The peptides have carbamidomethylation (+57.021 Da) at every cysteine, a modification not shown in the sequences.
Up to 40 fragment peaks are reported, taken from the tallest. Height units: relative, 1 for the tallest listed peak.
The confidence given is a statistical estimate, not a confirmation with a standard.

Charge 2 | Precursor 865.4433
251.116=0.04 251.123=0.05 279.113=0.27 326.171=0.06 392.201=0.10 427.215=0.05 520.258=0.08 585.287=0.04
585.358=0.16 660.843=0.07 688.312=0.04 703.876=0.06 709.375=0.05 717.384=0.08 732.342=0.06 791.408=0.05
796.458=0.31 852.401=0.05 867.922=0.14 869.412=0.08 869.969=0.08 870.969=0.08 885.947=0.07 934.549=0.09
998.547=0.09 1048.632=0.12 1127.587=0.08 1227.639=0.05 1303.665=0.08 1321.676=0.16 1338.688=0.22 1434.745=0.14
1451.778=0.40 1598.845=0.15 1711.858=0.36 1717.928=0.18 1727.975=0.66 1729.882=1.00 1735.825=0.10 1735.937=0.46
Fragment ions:
1729.882 precursor
1451.778 y13
796.458 y7
279.113 b2
1338.688 y12
1321.676 y12-NH3
585.358 y5
1598.845 y14
1434.745 y13-NH3
392.201 b3
998.547 y9
1127.587 y10
717.384 y13-H2O++
520.258 b4
660.843 y12-H2O++
732.342 b6
326.171 internal-PEV
791.408 y14-NH3++
251.123 a2
585.287 b5-H2O
Suggested sequence: MFIQT[Dehydrated]ETTPNPEVLK
Posterior probability: 90%
Calculated mass: 1728.8757 Da
Bond coverage: 8 of 14
Species: Caulobacter vibrioides

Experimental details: Species of origin: Caulobacter vibrioides NA1000. Conditions of this sample: strain: NA1000; material: whole cells. Cleavage enzyme: trypsin. Instrument for these spectra: timsTOF Pro.